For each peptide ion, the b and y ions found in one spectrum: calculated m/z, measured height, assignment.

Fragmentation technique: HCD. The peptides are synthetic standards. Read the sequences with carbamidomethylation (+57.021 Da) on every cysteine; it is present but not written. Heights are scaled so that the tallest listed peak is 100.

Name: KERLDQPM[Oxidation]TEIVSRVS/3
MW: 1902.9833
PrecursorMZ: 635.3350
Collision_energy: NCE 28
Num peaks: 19
106.050 18 y1
321.682 9 b5^2
385.711 9 b6^2
434.238 27 b7^2
448.251 45 y4
507.755 55 b8^2
547.320 100 y5
558.279 27 b9^2
567.795 91 y10^2
622.801 73 b10^2
631.824 9 y11^2
642.357 55 b5
660.404 100 y6
679.343 36 b11^2
770.416 91 b6
789.446 55 y7
823.930 9 y14^2
888.451 18 y15^2
890.494 73 y8

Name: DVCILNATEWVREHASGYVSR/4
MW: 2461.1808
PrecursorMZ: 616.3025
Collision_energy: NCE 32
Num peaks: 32
175.119 17 y1
215.103 47 b2
262.151 4 y2
361.219 5 y3
375.133 53 b3
438.720 6 y8^2
482.913 4 y12^3
488.217 7 b4
503.241 1 y9^2
524.283 4 y4
525.927 2 y13^3
559.609 7 y14^3
581.304 33 y5
583.289 15 y15^3
601.301 3 b5
621.303 25 y16^3
630.826 22 y11^2
658.998 35 y17^3
668.336 31 y6
696.692 6 y18^3
715.344 5 b6
723.865 52 y12^2
739.373 18 y7
750.036 7 y19^3
788.387 40 y13^2
838.911 68 y14^2
874.429 61 y15^2
876.432 5 y8
931.451 100 y16^2
987.993 85 y17^2
1005.475 3 y9
1044.535 4 y18^2

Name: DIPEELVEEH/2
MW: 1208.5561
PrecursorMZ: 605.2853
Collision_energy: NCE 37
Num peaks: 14
156.077 100 y1
229.118 12 b2
285.119 29 y2
326.171 1 b3
414.162 33 y3
455.214 1 b4
491.230 35 y8^2
513.230 24 y4
584.256 2 b5
626.314 17 y5
697.340 7 b6
755.357 28 y6
884.400 26 y7
981.452 11 y8

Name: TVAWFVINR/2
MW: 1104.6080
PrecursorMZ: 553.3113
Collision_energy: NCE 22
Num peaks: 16
175.119 2 y1
201.123 59 b2
272.160 28 b3
289.162 6 y2
402.246 13 y3
417.735 7 y6^2
453.253 12 y7^2
458.240 15 b4
501.314 24 y4
502.787 1 y8^2
605.308 5 b5
648.383 68 y5
704.377 2 b6
817.461 1 b7
834.462 39 y6
905.499 100 y7

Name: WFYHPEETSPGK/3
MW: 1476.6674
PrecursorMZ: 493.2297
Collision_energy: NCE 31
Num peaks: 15
147.113 15 y1
204.134 13 y2
301.187 63 y3
334.155 5 b2
388.219 12 y4
422.706 59 y8^2
489.267 16 y5
491.235 41 y9^2
572.767 9 y10^2
589.251 29 b9^2
618.309 17 y6
646.301 33 y11^2
747.352 17 y7
844.405 100 y8
981.464 6 y9

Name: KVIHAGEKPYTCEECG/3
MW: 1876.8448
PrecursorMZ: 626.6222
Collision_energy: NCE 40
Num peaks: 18
228.171 6 b2
236.070 100 y2
239.660 6 b4^2
341.255 14 b3
432.259 2 b8^2
478.314 30 b4
480.785 2 b9^2
549.351 21 b5
562.317 4 b10^2
606.372 3 b6
612.840 6 b11^2
692.856 7 b12^2
735.415 24 b7
757.377 12 b13^2
821.898 6 b14^2
863.510 15 b8
1123.626 4 b10
1224.674 2 b11

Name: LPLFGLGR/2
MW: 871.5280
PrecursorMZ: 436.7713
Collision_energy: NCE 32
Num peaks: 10
175.119 4 y1
211.144 37 b2
232.140 2 y2
324.228 3 b3
345.224 3 y3
380.229 35 y7^2
402.246 32 y4
549.314 100 y5
662.398 60 y6
759.451 22 y7

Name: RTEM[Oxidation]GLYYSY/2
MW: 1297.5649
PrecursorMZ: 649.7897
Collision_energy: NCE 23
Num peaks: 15
182.081 38 y1
269.113 92 y2
352.673 5 b6^2
387.199 2 b3
432.177 24 y3
434.205 17 b7^2
515.737 21 b8^2
534.234 3 b4
559.253 31 b9^2
591.255 3 b5
595.240 8 y4
704.340 48 b6
867.403 98 b7
1030.466 100 b8
1117.498 37 b9

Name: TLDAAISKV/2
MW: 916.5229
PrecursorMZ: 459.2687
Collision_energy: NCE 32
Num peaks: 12
118.086 3 y1
215.139 45 b2
246.181 34 y2
330.166 23 b3
333.213 60 y3
401.203 3 b4
446.297 19 y4
472.240 3 b5
517.334 20 y5
588.372 24 y6
703.398 100 y7
816.483 8 y8